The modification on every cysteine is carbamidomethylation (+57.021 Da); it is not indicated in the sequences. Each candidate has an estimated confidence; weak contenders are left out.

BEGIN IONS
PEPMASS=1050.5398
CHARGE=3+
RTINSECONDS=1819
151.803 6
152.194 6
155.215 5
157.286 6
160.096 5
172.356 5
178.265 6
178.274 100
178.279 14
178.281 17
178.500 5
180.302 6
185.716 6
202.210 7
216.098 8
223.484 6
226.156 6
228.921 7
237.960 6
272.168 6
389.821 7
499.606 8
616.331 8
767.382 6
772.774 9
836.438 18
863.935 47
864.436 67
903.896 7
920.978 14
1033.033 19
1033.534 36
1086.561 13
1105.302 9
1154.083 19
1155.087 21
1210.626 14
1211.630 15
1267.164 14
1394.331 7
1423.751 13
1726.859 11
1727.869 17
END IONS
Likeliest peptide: NTSNSLLLGGQPQLPPPQQQSQPQAHQQK 90%
Mods: none
Formula: C134H217N43O45
Calculated monoisotopic mass: 3148.6014 Da
Explained intensity: 45%
From protein: Glucose transport transcription regulator RGT1 (RGT1, P32862)
Organism: Saccharomyces cerevisiae
Precursor neutral mass: 3148.598 Da
Order taken from the database: N1-T2, S3-L6, G9-Q11, P12-L14, P15-Q22, P23-K29
Ion assignments:
b2: 216.098
y7: 836.438
y15++: 863.935
y15++ 13C: 864.436
y18++: 1033.033
y18++ 13C: 1033.534
y21++: 1154.083
y22++: 1210.626
y23++: 1267.164
b14: 1423.751
y15: 1726.859
y15 13C: 1727.869

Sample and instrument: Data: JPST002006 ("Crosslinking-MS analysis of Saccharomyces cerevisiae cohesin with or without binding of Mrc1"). Sample organism: Saccharomyces cerevisiae. Purified proteins crosslinked with sulfo-SDA (UV 365 nm), acetone precipitated, reduced, alkylated, digested with LysC and trypsin, desalted on C18 StageTips, and fractionated by peptide size exclusion chromatography to enrich crosslinks; Orbitrap Fusion Lumos. Sample conditions: material: purified proteins (cohesin, Tof1-Csm3, Chl1); treatment: with Mrc1; extract: size exclusion chromatography crosslink enrichment; fraction: SEC fraction 7. Proteins were proteolysed with trypsin. Data were collected on Orbitrap Fusion Lumos.